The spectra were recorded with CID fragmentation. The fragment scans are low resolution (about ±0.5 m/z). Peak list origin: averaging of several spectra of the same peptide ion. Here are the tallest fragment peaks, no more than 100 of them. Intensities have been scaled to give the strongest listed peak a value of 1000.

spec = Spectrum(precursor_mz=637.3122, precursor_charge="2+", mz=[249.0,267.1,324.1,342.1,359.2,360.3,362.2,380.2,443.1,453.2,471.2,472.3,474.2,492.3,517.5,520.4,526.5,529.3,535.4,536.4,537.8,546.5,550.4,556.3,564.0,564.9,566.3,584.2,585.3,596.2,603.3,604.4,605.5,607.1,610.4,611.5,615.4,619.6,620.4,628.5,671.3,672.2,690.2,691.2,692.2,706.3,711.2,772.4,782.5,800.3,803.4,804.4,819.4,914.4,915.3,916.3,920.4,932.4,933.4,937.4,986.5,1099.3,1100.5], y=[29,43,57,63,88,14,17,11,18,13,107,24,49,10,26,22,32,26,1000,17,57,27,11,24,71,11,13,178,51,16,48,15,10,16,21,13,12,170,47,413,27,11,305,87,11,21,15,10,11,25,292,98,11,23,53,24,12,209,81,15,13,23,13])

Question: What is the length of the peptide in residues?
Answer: The peptide has 11 residues.

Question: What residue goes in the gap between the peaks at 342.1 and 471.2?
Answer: The peaks are 129.1 apart, matching glutamate (E) with residue mass 129.0.

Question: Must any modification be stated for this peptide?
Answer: Nope.

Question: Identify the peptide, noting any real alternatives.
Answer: {"FGHEISEDALR": "almost certain"}

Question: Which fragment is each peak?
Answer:
324.1: b3-H2O
342.1: b3
359.2: y3
360.3: y3 iso1
471.2: b4
472.3: b4 iso1
474.2: y4
535.4: y9(2+)
556.3: a5
584.2: b5
603.3: y5
604.4: y5 iso1
628.5: prec-H2O(2+)
671.3: b6
690.2: y6
691.2: y6 iso1
800.3: b7
803.4: y7
804.4: y7 iso1
914.4: y8-H2O
915.3: b8
916.3: b8 iso1
932.4: y8
933.4: y8 iso1